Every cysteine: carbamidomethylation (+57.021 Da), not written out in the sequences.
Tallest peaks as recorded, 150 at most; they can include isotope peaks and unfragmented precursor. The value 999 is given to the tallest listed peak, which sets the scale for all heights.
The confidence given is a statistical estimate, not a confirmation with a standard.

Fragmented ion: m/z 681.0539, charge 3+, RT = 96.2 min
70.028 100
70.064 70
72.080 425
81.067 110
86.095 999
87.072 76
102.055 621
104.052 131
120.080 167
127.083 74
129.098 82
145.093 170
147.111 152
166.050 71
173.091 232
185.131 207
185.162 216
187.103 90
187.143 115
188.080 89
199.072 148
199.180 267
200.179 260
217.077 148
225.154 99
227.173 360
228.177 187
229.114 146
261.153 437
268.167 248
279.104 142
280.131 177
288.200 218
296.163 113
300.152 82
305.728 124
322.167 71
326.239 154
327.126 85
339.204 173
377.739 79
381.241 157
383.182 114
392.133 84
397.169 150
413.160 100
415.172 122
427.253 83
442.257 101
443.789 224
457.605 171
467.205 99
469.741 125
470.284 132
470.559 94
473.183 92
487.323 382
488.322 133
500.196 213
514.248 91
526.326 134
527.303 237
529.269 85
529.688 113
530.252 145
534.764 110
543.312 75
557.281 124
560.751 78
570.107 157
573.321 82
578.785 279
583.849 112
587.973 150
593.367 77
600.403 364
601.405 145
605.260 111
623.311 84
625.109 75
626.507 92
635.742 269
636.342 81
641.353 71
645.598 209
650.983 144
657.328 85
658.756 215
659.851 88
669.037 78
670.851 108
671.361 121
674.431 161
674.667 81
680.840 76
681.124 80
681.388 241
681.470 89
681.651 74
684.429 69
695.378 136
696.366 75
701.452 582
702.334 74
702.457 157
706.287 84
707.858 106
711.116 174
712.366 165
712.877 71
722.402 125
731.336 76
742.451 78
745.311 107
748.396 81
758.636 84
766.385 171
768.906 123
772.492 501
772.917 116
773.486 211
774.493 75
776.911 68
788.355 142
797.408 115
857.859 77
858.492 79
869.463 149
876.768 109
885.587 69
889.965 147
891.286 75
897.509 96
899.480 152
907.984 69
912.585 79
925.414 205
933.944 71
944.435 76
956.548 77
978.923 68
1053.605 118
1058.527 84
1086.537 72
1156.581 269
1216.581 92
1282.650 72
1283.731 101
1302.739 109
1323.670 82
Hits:
#1 LIVAEDVESEALATLIINK (confident, 99%)
Calculated monoisotopic mass: 2040.1354 Da | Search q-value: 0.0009 | Protein match: Chaperonin CPN60-2 (L484_015157, W9SB24) | Residues: 279-297 | Observed mass: 2040.140 Da | Cleavage: one end was not made by the enzyme | Residues whose order the peaks leave open: A4-E5, V7-E8, S9-A11
Assigned peaks:
- V immonium, 72.080
- L/I immonium, 86.095
- E immonium, 102.055
- y1, 147.111
- a2, 199.180
- b2, 227.173
- y2, 261.153
- int VAE, 300.152
- b3, 326.239
- y7-H2O 2+, 377.739
- int EDVE, 473.183
- y4, 487.323
- y4 iso1, 488.322
- b5, 526.326
- y5, 600.403
- y5 iso1, 601.405
- b6, 641.353
- y6-NH3, 684.429
- y6, 701.452
- y6 iso1, 702.457
- b7-H2O, 722.402
- y7, 772.492
- b8, 869.463
- y8, 885.587
- y17-NH3 2+, 899.480
- y17 2+, 907.984
- b11, 1156.581
- y12-H2O, 1283.731

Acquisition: Organism(s): Morus alba. Conditions of this sample: material: suspension culture cells; extract: total protein, phenol extraction, tryptic digest. Proteolysis was carried out with trypsin. Which instrument and fragmentation? 6550 iFunnel Q-TOF LC/MS and CID.